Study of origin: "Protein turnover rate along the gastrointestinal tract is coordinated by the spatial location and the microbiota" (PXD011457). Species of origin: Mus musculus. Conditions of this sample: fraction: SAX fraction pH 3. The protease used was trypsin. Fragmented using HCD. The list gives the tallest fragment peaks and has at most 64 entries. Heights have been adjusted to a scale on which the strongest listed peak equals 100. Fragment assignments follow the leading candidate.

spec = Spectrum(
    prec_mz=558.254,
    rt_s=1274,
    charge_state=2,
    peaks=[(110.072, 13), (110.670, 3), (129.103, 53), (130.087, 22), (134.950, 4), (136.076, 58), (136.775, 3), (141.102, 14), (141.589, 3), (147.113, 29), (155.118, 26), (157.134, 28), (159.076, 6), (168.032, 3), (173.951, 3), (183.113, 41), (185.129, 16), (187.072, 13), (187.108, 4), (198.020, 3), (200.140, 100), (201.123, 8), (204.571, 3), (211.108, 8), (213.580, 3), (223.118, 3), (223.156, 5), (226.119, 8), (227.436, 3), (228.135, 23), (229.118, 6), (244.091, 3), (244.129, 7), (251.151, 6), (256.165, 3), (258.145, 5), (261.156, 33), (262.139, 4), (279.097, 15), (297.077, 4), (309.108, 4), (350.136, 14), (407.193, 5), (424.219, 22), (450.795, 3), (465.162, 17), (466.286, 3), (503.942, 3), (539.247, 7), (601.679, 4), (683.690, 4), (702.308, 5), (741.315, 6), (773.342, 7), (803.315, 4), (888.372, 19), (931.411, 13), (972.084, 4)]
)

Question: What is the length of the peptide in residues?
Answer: It contains 9 residues.

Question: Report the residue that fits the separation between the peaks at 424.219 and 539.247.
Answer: The two peaks differ by 115.028; this matches aspartate (D), residue mass 115.027.

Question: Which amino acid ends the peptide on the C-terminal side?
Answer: K = lysine.

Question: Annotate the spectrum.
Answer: y1 at 147.11 | y2 at 261.16 | y3 at 424.22 | y4 at 539.25 | y5 at 702.31 | y6 at 773.34 | y7 at 888.37 | b2 at 228.14 | y1-18 at 129.10 | y1-17 at 130.09 | y2-17 at 244.13 | y3-17 at 407.19 | b2-17 at 211.11 | a2 at 200.14 | int. DA-28 at 159.08 | int. DA at 187.07 | int. LD-28 at 201.12 | int. LD at 229.12 | int. YD at 279.10 | int. DAY at 350.14 | int. DAYD at 465.16 | immonium Y at 136.08

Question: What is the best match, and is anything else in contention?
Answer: NLDAYDYNK
Estimated probability: 0.99

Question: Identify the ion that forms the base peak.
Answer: The peak at m/z 200.140 is the ion a2, which here means the first 2 residues (NL), charge 1+, minus CO.

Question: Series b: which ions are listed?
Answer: b2.